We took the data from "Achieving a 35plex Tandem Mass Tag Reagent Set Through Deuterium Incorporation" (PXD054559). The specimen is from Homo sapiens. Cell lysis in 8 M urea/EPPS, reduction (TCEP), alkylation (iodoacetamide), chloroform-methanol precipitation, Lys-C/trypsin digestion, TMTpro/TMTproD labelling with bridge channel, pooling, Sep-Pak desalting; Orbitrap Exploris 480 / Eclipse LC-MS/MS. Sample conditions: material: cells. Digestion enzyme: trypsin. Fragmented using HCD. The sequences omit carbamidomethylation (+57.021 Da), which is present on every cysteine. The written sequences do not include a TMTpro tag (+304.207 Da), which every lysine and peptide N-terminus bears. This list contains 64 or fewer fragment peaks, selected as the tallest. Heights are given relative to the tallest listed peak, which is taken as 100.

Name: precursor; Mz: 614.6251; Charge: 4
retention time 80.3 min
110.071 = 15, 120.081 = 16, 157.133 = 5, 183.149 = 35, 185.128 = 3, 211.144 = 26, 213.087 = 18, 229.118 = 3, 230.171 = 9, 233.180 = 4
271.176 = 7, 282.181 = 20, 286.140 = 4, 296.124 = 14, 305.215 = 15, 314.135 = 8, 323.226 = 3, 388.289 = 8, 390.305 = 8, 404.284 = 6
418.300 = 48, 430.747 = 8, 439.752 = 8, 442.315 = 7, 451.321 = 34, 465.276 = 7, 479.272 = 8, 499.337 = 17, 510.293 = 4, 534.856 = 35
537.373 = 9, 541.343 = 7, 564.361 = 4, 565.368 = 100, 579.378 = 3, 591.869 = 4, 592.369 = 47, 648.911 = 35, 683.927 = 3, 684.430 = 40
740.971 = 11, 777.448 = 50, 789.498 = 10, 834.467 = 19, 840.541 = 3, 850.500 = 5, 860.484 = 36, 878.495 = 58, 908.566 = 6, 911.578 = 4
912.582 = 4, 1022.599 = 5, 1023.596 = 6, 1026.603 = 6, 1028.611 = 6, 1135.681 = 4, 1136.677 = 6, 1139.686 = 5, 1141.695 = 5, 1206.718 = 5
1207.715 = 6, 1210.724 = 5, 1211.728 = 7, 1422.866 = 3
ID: LFPDTPLALDANKK (very strong, 99%)
Modified residues: only the fixed ones
Chemical formula: C95[13C]21H190N20[15N]6O30
Calculated monoisotopic mass: 2454.4668 Da
Explained intensity: 77%
Bond coverage: 12 of 13
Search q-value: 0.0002
Precursor neutral mass: 2454.471 Da
Residues the ladder does not order: P3-D4
Fragment ions: {"120.081": "imm. F", "157.133": "LA-CO internal", "183.149": "PL-CO internal", "185.128": "LA internal", "211.144": "PL internal", "213.087": "PD internal", "229.118": "LD internal", "282.181": "PLA internal", "296.124": "PDT-H2O internal", "305.215": "whole tag", "314.135": "PDT internal", "390.305": "a1", "418.300": "b1", "442.315": "y2++", "451.321": "y1", "499.337": "y3++", "510.293": "PLALD internal", "534.856": "y4++", "537.373": "a2", "565.368": "b2", "592.369": "y5++", "648.911": "y6++", "684.430": "y7++", "740.971": "y8++", "777.448": "b4", "789.498": "y9++", "850.500": "a5", "860.484": "b5-H2O", "878.495": "b5"}